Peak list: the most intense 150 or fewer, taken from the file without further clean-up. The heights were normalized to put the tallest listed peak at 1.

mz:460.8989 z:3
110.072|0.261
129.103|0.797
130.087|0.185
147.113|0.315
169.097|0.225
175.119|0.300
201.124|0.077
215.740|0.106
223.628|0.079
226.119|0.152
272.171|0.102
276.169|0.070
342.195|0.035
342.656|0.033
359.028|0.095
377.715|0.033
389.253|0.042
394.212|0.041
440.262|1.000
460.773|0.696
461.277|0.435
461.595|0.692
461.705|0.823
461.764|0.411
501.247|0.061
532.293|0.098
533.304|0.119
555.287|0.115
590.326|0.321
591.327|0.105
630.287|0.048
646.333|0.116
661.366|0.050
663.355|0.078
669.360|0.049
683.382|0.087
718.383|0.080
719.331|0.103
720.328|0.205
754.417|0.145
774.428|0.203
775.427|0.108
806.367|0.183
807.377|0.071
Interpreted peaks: [(175.119, "y1 +R"), (276.169, "y2 +T"), (389.253, "y3 +I"), (533.304, "y5 +GS"), (590.326, "y6 +G"), (661.366, "y7 +A"), (718.383, "y8 +G"), (720.328, "b8"), (394.212, "y9-H2O++"), (591.327, "y6 isotope")]
Best hit: SRSGTSSGAGGSITR 99%
Mods: none; Monoisotopic mass: 1379.6753 Da; Error: -0.3 ppm; Protein: Nuclear receptor corepressor 2 (Ncor2, Q9WU42); Position in protein: 1480-1494; Organism: Mus musculus; Measured neutral mass: 1379.675 Da; Residues the ladder does not order: S1-S7, G11-S12

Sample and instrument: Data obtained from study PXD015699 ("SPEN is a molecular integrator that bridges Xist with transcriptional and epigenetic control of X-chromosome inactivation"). The sample was prepared from Mus musculus. Recorded for this sample: material: nuclear extract; extract: GFP-trap immunoprecipitate. Proteolysis: trypsin. The measurements used Q Exactive HF-X as the mass spectrometer and HCD for fragmentation.